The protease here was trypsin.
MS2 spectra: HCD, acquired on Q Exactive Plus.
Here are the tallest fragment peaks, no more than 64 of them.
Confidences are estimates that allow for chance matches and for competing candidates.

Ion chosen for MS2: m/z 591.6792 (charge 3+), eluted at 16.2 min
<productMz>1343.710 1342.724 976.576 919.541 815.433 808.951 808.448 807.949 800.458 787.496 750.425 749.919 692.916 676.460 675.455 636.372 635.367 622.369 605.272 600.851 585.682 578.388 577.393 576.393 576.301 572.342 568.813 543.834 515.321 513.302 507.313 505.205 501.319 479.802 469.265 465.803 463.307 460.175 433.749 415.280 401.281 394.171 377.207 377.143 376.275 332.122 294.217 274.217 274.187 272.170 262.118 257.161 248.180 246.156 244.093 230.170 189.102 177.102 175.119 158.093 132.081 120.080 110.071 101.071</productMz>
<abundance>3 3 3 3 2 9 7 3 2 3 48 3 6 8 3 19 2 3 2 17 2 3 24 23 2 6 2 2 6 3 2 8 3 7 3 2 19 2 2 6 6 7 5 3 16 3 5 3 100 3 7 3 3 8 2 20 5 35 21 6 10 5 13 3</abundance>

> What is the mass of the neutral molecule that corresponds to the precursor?
Neutral mass = 3 × (m/z − 1.00728) = 1772.016 Da.

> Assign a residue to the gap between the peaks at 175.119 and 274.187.
The spacing comes out at 99.068. That corresponds to valine (V), residue mass 99.068.

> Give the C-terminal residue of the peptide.
It is arginine (R).

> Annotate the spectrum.
- y1-NH3, 158.093
- y1, 175.119
- whole tag, 230.170
- y2-NH3, 257.161
- y2, 274.187
- b1^2, 294.217
- b3^2, 415.280
- b4^2, 479.802
- b5^2, 515.321
- b6^2, 543.834
- b7^2, 572.342
- prec-H2O^3, 585.682
- b8^2, 600.851
- b9^2, 636.372
- b10^2, 692.916
- b11^2, 750.425
- y9, 815.433

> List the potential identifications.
{"(+229.16)-K(+229.16)LEEAGGGALDVR": "secure"}

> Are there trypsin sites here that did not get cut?
Total missed: 1 (after K1).

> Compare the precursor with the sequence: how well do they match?
Compared with the calculated m/z (591.6805), the error amounts to -2.3 ppm.